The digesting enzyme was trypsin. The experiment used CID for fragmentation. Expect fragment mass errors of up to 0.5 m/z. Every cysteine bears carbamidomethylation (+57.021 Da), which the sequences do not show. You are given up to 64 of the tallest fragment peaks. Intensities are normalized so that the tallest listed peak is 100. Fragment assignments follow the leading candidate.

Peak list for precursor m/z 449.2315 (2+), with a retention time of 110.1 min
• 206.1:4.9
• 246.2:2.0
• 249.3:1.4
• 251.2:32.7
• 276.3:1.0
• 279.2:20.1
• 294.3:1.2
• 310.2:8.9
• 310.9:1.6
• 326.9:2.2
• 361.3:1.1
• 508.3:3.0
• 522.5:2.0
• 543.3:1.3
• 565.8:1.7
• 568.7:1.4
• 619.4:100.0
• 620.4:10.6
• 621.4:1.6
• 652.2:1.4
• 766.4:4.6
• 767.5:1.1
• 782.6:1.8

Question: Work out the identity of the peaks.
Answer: y_5 at 619.4, a_2 at 251.2, b_2 at 279.2, y_5 M+1 at 620.4, y_5^2 at 310.2, y_6 at 766.4, y_2 at 246.2, y_6 M+1 at 767.5

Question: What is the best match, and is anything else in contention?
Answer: MFPFEVK
How sure: high